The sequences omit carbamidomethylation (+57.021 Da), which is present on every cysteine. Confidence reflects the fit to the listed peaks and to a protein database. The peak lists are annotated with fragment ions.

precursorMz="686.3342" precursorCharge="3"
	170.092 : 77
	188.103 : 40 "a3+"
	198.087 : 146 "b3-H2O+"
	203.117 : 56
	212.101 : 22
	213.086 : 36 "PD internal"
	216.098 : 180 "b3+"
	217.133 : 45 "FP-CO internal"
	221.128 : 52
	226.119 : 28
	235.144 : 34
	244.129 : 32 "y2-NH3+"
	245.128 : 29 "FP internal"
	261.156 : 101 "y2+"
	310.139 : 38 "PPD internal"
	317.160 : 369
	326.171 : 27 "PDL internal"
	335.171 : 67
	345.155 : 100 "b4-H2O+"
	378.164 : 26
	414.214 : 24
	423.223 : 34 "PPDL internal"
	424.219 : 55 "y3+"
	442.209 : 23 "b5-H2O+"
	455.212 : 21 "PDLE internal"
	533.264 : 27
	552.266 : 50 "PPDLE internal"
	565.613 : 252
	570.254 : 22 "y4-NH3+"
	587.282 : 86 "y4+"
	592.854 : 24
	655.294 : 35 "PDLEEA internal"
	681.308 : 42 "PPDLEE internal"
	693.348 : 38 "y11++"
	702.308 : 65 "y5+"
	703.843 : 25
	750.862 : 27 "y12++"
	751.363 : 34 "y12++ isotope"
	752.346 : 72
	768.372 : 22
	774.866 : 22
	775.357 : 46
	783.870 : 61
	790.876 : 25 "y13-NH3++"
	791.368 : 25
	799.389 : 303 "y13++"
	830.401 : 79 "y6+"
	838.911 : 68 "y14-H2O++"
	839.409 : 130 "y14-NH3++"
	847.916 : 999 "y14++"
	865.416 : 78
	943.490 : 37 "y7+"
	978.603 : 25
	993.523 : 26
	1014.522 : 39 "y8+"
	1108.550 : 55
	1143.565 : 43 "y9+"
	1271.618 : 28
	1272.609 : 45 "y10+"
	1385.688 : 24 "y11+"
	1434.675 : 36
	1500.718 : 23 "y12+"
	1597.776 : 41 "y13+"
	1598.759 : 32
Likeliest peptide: GGTFPPDLEEAIKDYYNK
Confidence: confident
Mods: none; Mass error: +0.9 ppm; Matched intensity: 66%; Cleavages seen: 14 of 17; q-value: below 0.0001; Protein: Phosphoenolpyruvate synthase (ppsA, O67899); Location: 97-114; Species: Aquifex aeolicus; Neutral mass: 2055.981 Da; Order not fixed by the main ion series: G1-T3, N17-K18

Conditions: Derived from Aquifex aeolicus. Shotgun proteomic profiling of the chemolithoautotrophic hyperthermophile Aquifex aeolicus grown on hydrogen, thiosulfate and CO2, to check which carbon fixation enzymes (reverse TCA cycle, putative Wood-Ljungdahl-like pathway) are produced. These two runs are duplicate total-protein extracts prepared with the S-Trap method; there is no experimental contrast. Conditions of this sample: strain: VF5; material: cells; medium: SME mineral medium with H2/CO2 and thiosulfate; time: late exponential phase; extract: soluble fraction. Proteins were cut into peptides with trypsin. Instrument and fragmentation method: Q Exactive, HCD.